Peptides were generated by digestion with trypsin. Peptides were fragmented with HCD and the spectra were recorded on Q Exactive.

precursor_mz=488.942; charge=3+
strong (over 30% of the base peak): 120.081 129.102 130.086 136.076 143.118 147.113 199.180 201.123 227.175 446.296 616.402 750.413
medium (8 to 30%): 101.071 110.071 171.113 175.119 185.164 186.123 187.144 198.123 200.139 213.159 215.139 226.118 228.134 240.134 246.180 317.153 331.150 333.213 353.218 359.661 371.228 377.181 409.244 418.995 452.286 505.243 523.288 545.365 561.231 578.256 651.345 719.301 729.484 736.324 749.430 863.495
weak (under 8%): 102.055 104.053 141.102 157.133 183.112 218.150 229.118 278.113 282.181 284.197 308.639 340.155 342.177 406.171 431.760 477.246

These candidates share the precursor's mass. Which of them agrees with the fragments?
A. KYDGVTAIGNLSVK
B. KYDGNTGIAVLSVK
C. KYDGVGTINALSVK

It is B, KYDGNTGIAVLSVK. Compare the matched b and y ions: 4 for A, 10 for B and 4 for C.

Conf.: 99%
Assignments: 129.102 is y1-H2O | 147.113 is y1 | 616.402 is y6 | 446.296 is y4 | 136.076 is Y immonium | 130.086 is y1-NH3 | 333.213 is y3 | 736.324 is b7 | 545.365 is y5 | 651.345 is b13-NH3^2 | 331.150 is b6-H2O^2 | 246.180 is y2 | 578.256 is b5 | 561.231 is b5-NH3 | 215.139 is y4-NH3^2 | 719.301 is b7-NH3 | 729.484 is y7 | 371.228 is internal-AVLS | 359.661 is b7-H2O^2 | 284.197 is internal-IAV | 340.155 is b6^2